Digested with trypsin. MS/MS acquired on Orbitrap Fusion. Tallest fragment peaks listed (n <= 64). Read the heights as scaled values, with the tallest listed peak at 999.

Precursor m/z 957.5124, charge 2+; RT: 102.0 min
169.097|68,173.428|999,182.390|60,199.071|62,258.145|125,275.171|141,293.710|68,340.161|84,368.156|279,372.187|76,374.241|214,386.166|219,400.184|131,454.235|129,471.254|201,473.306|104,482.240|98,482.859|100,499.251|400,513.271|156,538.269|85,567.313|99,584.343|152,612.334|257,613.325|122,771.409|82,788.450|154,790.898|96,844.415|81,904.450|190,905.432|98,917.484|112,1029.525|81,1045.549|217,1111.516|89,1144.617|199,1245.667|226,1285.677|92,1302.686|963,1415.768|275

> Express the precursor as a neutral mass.
1913.010 Da, obtained as 2 × (m/z − 1.00728).

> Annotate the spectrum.
275.171 [y2 +QK], 374.241 [y3 +V], 473.306 [y4 +V], 788.450 [y7 +TDV], 917.484 [y8 +E], 1045.549 [y9 +Q], 1144.617 [y10 +V], 1245.667 [y11 +T], 1302.686 [y12 +G], 1415.768 [y13 +I], 386.166 [b5], 499.251 [b6 +I], 612.334 [b7 +I], 258.145 [y2-NH3], 368.156 [b5-H2O], 471.254 [a6]

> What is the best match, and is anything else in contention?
{"VGGGDIIGTVQETDVVVQK": 0.99}

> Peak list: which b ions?
b5, b6 and b7.

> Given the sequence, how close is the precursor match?
Taking 957.5126 as the calculated m/z, the error equals -0.2 ppm.